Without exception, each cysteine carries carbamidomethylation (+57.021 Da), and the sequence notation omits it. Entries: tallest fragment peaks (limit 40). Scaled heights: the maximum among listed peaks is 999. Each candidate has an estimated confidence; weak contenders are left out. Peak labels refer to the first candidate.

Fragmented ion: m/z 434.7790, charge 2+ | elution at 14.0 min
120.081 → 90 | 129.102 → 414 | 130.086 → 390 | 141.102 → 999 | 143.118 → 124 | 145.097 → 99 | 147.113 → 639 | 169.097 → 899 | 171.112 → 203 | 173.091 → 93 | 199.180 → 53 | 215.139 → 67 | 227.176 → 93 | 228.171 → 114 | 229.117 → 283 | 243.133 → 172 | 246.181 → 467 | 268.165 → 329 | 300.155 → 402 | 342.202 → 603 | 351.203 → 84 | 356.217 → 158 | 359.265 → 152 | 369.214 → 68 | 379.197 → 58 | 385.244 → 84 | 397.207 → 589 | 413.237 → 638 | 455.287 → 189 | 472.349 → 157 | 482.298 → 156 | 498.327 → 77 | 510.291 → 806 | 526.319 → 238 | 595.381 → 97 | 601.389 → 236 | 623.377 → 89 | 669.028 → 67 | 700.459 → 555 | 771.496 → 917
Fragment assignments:
mz,ion
510.29,b5
147.11,y1
397.21,b4
246.18,y2
129.10,y1-H2O
130.09,y1-NH3
268.17,b3
601.39,y5
171.11,b2
455.29,int(ELLV)
356.22,int(ELL)
472.35,y4
482.30,a5
359.27,y3
143.12,a2
228.17,y2-H2O
595.38,a6
623.38,b6
369.21,a4
379.20,b4-H2O
Assignment: GLPELLVK
Estimated confidence: 0.55
Alternative assignments: PGLELVLK 0.45
Measured neutral mass: 867.543 Da

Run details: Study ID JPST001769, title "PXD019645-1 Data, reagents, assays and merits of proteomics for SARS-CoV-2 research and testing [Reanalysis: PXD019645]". Proteins were cut into peptides with trypsin. The instrument used was Orbitrap Fusion Lumos.